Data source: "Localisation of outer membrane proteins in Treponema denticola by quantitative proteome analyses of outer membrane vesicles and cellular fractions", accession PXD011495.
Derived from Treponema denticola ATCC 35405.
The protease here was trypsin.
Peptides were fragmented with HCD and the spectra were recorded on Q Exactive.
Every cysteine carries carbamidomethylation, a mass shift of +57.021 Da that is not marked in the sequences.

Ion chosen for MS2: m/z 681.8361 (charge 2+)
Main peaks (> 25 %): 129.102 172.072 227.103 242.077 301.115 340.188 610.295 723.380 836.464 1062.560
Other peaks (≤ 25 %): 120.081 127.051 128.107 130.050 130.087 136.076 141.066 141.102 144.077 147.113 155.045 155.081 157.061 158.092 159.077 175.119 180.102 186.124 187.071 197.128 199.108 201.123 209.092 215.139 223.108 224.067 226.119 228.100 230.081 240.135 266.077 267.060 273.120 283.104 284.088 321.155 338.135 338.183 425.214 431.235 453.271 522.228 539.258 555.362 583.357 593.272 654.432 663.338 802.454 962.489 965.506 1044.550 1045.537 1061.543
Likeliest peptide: NGEPELLANSYR
Probability: 99%
Modifications: none
Error: +0.1 ppm
Matched intensity: 71%
Cleavages seen: 10 of 11
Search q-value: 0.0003
From protein: Appr-1-p processing enzyme domain protein (TDE_0232, Q73R59)
Protein's organism: Treponema denticola
Order not fixed by the main ion series: N1-G2
Peak labels: 136.08 [Imm-Y], 144.08 [a2], 155.05 [b2-NH3], 158.09 [y1-NH3], 159.08 [internal-GE-CO], 172.07 [b2], 175.12 [y1], 187.07 [internal-GE], 199.11 [internal-EP-CO], 209.09 [internal-EP-H2O], 227.10 [internal-EP], 273.12 [a3], 283.10 [b3-H2O], 284.09 [b3-NH3], 301.12 [b3], 321.16 [y2-NH3], 338.18 [y2], 340.19 [internal-PEL], 425.21 [y3], 453.27 [internal-PELL], 522.23 [y4-NH3], 539.26 [y4], 593.27 [y5-NH3], 610.30 [y5], 723.38 [y6], 836.46 [y7], 965.51 [y8], 1044.55 [y9-H2O], 1045.54 [y9-NH3], 1062.56 [y9]